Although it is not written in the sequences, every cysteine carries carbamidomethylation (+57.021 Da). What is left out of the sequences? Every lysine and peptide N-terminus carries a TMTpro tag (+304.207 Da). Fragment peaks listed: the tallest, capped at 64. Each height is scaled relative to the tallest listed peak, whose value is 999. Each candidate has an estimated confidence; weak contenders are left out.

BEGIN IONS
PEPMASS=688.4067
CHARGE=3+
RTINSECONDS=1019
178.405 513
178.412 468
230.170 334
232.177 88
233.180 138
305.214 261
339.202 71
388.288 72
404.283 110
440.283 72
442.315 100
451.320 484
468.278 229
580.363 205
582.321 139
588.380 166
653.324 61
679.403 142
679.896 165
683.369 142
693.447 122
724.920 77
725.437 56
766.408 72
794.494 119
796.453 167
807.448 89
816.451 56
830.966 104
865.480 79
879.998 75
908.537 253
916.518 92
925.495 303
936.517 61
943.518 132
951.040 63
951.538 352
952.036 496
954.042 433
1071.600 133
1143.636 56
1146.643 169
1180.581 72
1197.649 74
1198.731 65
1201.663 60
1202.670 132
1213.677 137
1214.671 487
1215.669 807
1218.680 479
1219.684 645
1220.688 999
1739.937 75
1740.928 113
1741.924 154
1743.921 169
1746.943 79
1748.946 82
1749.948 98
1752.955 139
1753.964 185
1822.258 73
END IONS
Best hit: CTSIVAEDKK
Match confidence: 0.65
Neutral mass: 2062.198 Da
Explained peaks: 305.214 tag ion, 442.315 y2++, 451.320 y1, 653.324 b3, 766.408 b4, 865.480 b5, 936.517 b6, 1180.581 b8, 1198.731 y5

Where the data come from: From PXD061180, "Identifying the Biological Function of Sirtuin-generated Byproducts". The sample derives from Homo sapiens. The digesting enzyme was trypsin. Recorded with HCD fragmentation (instrument: Orbitrap Fusion Lumos).